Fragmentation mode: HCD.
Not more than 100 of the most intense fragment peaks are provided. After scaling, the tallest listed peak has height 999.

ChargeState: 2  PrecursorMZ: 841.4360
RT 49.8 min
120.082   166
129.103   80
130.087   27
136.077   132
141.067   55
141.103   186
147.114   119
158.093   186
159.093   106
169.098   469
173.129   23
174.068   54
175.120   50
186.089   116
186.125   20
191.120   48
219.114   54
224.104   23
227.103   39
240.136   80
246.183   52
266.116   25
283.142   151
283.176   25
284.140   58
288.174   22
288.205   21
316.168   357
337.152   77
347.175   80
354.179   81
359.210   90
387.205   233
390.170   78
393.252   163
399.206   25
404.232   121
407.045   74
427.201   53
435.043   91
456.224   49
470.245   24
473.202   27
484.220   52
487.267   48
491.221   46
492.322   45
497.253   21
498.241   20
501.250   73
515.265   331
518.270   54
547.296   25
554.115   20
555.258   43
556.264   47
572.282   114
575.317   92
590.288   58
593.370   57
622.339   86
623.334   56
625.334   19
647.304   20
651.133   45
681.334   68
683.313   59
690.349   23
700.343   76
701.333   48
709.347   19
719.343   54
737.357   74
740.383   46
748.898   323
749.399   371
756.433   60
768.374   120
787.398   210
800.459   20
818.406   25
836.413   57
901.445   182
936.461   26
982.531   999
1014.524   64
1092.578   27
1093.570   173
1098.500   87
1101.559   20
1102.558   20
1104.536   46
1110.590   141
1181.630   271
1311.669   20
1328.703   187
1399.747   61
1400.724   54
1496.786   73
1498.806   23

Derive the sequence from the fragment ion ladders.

For precursor m/z 841.4360 and charge 2+: neutral mass 1680.857 Da.

From the C-terminus, the y series, with water plus one proton (19.018) as its origin:
y1 147.114: +128.096 = K
y2 246.183: +99.069 = V
y3 393.252: +147.069 = F
y4 492.322: +99.070 = V
y5 593.370: +101.048 = T
y6 756.433: +163.063 = Y
y8 982.531: +226.098 = a gap (could be E + P, in either order)
y9 1110.590: +128.059 = Q
y10 1181.630: +71.040 = A
y11 1328.703: +147.073 = F
y12 1399.747: +71.044 = A
y13 1496.786: +97.039 = P
The gap from the last y ion to the whole peptide (MH+) is 185.08, which corresponds to a gap (could be A + N, or G + Q, in either order)

Series: b; read from: N-terminus; start: a proton (1.007):
b2 186.089: +185.082 = a gap (could be A + N, or G + Q, in either order)
b3 283.142: +97.053 = P
b4 354.179: +71.037 = A
b5 501.250: +147.071 = F
b6 572.282: +71.032 = A
b7 700.343: +128.061 = Q

These steps get as far as [185.082]PAFAQ[226.098]YTVFVK, leaving the gaps open.

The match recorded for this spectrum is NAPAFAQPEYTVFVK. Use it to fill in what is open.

185.082 = NA (calculated 185.080)
226.098 = PE (calculated 226.095)
The peptide's calculated mass is 1680.851 Da.

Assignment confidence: 99%
Fragment ions: 120.082 -> imm. F, 129.103 -> y1-H2O, 130.087 -> y1-NH3, 136.077 -> imm. Y, 141.103 -> internal-AP-CO, 147.114 -> y1, 158.093 -> a2, 169.098 -> internal-AP, 186.089 -> b2, 191.120 -> internal-AF-CO, 219.114 -> internal-AF, 227.103 -> internal-PE, 240.136 -> internal-APA, 246.183 -> y2, 266.116 -> b3-NH3, 283.142 -> b3, 316.168 -> internal-PAF, 337.152 -> b4-NH3, 347.175 -> internal-FAQ, 354.179 -> b4, 387.205 -> internal-APAF, 390.170 -> internal-PEY, 393.252 -> y3, 484.220 -> b5-NH3, 491.221 -> internal-PEYT, 492.322 -> y4, 501.250 -> b5, 515.265 -> internal-PAFAQ, 555.258 -> b6-NH3, 572.282 -> b6, 590.288 -> internal-PEYTV, 593.370 -> y5, 683.313 -> b7-NH3, 700.343 -> b7, 737.357 -> internal-PEYTVF, 740.383 -> y13-NH3++, 748.898 -> y13++, 749.399 -> y13++ M+1, 756.433 -> y6, 982.531 -> y8, 1092.578 -> y9-H2O, 1093.570 -> y9-NH3, 1110.590 -> y9, 1181.630 -> y10, 1311.669 -> y11-NH3, 1328.703 -> y11, 1399.747 -> y12, 1496.786 -> y13